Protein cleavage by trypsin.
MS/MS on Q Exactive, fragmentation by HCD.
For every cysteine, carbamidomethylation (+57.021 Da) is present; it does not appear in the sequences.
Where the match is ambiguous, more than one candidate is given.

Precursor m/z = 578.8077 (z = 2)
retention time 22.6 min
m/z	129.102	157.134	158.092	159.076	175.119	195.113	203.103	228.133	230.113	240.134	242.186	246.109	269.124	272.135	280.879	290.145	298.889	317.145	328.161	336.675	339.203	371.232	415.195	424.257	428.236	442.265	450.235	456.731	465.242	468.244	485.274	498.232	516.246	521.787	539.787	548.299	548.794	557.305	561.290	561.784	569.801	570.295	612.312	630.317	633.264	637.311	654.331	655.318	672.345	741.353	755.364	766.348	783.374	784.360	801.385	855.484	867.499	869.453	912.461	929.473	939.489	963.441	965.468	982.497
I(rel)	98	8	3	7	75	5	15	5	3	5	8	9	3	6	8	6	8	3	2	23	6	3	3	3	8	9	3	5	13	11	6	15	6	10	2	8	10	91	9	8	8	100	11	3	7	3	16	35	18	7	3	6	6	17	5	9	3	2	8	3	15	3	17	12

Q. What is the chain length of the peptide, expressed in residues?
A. Residue count: 9.

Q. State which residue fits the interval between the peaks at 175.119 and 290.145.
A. Observed difference: 115.026. Matching residue: aspartate (D). Residue mass: 115.027.

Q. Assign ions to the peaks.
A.
- y1 +R, 175.119
- y2 +D, 290.145
- y5 +PER, 672.345
- y5++, 336.675
- y6 +E, 801.385
- y7 +K, 929.473
- y7++, 465.242
- y8++ +L, 521.787
- b2 +[+43.0058]-AL, 228.133
- b4 +KE, 485.274
- b8, 982.497
- y1-NH3, 158.092
- y2-H2O, 272.135
- y3-H2O, 428.236
- y5-H2O, 654.331
- y5-NH3, 655.318
- y5-NH3++, 328.161
- y6-H2O, 783.374
- y6-NH3, 784.360
- y7-NH3, 912.461
- y7-NH3++, 456.731
- b3-NH3, 339.203
- b4-NH3, 468.244
- b8-NH3, 965.468
- prec-H2O++, 569.801
- prec-NH3++, 570.295
- int LK, 242.186
- int LKE, 371.232
- int PERD, 498.232

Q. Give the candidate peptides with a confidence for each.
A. [+43.0058]-ALKEPERDR (0.90)

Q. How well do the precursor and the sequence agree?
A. Theory gives m/z 578.8071; the error is then +1.0 ppm.

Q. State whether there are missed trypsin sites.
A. The number of missed sites is 2: after K3 and R7.

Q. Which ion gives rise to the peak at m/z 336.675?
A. Identity of m/z 336.675: y5++ - the last 5 residues (PERDR), charge 2+.